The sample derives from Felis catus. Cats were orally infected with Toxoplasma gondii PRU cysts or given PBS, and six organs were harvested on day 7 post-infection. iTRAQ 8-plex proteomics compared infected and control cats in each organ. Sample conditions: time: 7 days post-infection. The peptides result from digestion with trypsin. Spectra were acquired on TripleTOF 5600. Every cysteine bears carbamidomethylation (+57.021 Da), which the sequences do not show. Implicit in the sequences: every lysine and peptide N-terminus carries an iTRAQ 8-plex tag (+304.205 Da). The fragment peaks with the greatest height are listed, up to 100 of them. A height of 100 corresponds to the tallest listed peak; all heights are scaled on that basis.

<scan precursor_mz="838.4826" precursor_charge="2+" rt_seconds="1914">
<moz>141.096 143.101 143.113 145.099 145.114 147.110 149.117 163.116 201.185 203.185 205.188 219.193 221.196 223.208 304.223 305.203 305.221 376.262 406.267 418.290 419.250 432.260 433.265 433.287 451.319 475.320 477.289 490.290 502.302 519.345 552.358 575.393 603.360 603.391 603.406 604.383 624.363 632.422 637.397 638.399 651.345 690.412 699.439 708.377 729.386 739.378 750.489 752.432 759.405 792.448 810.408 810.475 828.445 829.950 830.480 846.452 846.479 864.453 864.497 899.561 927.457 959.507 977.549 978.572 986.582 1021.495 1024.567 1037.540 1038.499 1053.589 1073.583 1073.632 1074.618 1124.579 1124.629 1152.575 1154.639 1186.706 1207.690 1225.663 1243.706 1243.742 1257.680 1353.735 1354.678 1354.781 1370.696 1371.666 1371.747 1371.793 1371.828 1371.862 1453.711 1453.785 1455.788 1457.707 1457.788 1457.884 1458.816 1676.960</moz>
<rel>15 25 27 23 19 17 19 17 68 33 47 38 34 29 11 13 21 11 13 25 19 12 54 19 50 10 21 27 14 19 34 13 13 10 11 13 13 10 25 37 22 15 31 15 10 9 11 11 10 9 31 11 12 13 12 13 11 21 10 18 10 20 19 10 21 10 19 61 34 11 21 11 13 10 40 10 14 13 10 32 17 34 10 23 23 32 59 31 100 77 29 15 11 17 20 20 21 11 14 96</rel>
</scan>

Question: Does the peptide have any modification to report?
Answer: No modifications to list.

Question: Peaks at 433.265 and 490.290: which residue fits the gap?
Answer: The difference is 57.025, which corresponds to glycine (G), residue mass 57.021.

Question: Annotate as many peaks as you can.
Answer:
y(1)	451.319
y(2)	552.358
y(3)	699.439
y(5)	899.561
y(6)	986.582
y(7)	1073.632
y(8)	1186.706
y(9)	1243.706
b(1)	433.265
b(2)	490.290
b(4)	690.412
b(7)	977.549
b(8)	1124.629
b(9)	1225.663
b(6)-H2O	846.452
a(3)	575.393

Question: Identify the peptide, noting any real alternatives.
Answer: QGLSSSIFTK (prob. 99%)

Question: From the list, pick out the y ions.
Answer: y1, y2, y3, y5, y6, y7, y8 and y9.